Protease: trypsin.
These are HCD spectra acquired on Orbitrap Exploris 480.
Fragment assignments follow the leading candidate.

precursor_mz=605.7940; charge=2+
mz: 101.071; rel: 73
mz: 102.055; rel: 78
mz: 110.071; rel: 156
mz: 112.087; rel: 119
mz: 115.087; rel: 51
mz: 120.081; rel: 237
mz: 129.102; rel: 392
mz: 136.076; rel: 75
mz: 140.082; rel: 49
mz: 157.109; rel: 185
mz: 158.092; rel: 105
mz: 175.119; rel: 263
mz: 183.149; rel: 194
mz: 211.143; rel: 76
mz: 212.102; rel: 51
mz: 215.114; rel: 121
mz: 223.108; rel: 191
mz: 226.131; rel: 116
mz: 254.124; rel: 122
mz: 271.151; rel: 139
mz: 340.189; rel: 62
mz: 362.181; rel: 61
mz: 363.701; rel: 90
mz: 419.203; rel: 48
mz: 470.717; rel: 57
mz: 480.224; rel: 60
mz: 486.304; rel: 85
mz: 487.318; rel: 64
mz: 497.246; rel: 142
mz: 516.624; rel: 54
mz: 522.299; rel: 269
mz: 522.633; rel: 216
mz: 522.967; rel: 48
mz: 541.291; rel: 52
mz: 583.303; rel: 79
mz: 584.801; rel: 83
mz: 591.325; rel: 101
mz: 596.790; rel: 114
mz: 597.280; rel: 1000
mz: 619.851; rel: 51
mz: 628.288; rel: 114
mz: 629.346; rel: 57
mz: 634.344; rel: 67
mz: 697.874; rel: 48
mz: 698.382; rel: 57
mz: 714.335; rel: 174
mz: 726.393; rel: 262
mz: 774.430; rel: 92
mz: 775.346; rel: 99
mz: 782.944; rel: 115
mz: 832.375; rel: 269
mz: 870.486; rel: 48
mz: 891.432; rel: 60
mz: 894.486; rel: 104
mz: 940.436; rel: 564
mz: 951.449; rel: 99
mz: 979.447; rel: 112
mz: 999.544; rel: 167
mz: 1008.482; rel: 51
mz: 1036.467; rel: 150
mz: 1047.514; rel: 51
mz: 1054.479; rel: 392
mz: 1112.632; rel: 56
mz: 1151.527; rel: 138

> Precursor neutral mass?
1209.573 Da = 2 × (m/z − 1.00728).

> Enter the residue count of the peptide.
10 amino acid residues.

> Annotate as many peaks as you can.
y1 +R (175.119) | y5 (583.303) | y6 +M (714.335) | y8 +PE (940.436) | y8^2 (470.717) | y9 +N (1054.479) | b2 +RN (271.151) | b4 +PE (497.246) | b5 +M (628.288) | b7 +FG (832.375) | b8 +F (979.447) | b9 +G (1036.467) | y1-18 (157.109) | y1-17 (158.092) | y2-17 (215.114) | y3-17 (362.181) | y4-17 (419.203) | b2-17 (254.124) | b4-17 (480.224) | a8 (951.449) | prec-18^2 (596.790) | prec-17^2 (597.280) | internal-NP (212.102) | immonium E (102.055) | immonium R-17 (112.087) | immonium F (120.081)

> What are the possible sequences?
RNPEMFGFGR [firm, 99%]

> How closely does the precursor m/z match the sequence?
Theoretical m/z 605.7929; mass error +1.8 ppm.

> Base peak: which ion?
At m/z 597.280 the ion is prec-17^2, which denotes the whole peptide after loss of ammonia.

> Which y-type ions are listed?
y1, y5, y6, y8 and y9.

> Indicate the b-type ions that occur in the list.
b2, b4, b5, b7, b8 and b9.